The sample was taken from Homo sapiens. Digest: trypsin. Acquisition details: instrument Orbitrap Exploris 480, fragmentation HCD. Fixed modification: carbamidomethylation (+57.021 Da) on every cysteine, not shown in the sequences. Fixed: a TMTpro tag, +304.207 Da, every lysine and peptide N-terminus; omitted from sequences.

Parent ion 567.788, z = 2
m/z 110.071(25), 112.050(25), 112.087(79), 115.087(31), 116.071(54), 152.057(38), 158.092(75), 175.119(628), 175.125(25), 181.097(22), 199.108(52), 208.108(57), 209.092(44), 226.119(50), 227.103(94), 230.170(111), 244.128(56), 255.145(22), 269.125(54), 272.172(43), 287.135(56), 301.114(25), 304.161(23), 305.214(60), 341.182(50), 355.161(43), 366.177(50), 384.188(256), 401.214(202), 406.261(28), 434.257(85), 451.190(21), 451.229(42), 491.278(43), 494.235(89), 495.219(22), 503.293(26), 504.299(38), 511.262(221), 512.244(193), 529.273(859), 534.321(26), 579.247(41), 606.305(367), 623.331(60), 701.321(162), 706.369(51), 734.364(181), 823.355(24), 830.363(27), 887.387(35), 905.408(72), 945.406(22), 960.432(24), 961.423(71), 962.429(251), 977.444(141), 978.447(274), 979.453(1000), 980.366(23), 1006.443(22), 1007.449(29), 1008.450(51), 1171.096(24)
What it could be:
* EGDQPER, 0.99
Modified residues: only the fixed ones | Chemical formula: C40[13C]7H76N12[15N]2O18 | Calculated mass: 1133.5638 Da | Intensity explained: 55% | Backbone bonds with an ion: 6 of 6 | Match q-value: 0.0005 | Observed mass: 1133.561 Da | Residues the ladder does not order: none
Fragment ions:
m/z 110.071(25) = none, 112.050(25) = none, 112.087(79) = Imm-R-NH3, 115.087(31) = none, 116.071(54) = none, 152.057(38) = none, 158.092(75) = y1-NH3, 175.119(628) = y1, 175.125(25) = none, 181.097(22) = none, 199.108(52) = int(PE-CO), 208.108(57) = none, 209.092(44) = int(PE-H2O), 226.119(50) = int(QP), 227.103(94) = int(PE), 230.170(111) = none, 244.128(56) = none, 255.145(22) = none, 269.125(54) = none, 272.172(43) = none, 287.135(56) = y2-NH3, 301.114(25) = int(GDQ), 304.161(23) = y2, 305.214(60) = cleaved tag, 341.182(50) = none, 355.161(43) = int(QPE), 366.177(50) = none, 384.188(256) = y3-NH3, 401.214(202) = y3, 406.261(28) = a1, 434.257(85) = b1, 451.190(21) = none, 451.229(42) = none, 491.278(43) = b2, 494.235(89) = none, 495.219(22) = none, 503.293(26) = none, 504.299(38) = none, 511.262(221) = y4-H2O, 512.244(193) = y4-NH3, 529.273(859) = y4, 534.321(26) = none, 579.247(41) = none, 606.305(367) = b3, 623.331(60) = none, 701.321(162) = y6, 706.369(51) = a4, 734.364(181) = b4, 823.355(24) = none, 830.363(27) = none, 887.387(35) = none, 905.408(72) = none, 945.406(22) = none, 960.432(24) = none, 961.423(71) = none, 962.429(251) = none, 977.444(141) = none, 978.447(274) = none, 979.453(1000) = none, 980.366(23) = none, 1006.443(22) = none, 1007.449(29) = none, 1008.450(51) = none, 1171.096(24) = none